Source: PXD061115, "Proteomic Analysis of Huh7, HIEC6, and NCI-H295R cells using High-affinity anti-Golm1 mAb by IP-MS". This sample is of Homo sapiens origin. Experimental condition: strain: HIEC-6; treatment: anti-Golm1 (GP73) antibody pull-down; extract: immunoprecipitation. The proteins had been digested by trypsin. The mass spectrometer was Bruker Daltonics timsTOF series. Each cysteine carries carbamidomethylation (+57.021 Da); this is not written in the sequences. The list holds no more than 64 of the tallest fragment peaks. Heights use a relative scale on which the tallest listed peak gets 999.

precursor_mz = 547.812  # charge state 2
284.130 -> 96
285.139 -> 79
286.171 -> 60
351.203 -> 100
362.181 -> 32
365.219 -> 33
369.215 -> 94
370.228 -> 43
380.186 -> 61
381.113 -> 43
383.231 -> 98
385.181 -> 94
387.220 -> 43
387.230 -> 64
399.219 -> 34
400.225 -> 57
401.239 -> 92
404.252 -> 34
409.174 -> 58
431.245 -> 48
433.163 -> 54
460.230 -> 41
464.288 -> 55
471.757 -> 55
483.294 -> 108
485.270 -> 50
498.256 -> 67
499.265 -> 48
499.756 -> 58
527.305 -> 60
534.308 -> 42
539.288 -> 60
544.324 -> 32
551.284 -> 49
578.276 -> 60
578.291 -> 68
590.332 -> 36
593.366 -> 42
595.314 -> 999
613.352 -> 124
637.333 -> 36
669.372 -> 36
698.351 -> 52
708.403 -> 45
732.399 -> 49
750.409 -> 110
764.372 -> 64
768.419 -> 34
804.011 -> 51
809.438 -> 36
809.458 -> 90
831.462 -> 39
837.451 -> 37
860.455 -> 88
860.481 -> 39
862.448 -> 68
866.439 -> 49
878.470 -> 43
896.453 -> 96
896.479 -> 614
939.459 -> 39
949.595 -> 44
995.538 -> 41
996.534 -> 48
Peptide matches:
1. VVSTLPITHQ	0.99
Backbone bonds with an ion: 8 of 9
Termini: one end was not made by the enzyme
Identified fragments:
mz,ion
284.130,y2
286.171,b3
369.215,b4-H2O
385.181,y3
387.220,b4
399.219,int(STLP)
498.256,y4
539.288,precursor-NH3++
578.291,y5-NH3
595.314,y5
708.403,y6
809.458,y7
878.470,y8-H2O
896.479,y8
995.538,y9
996.534,y9 M+1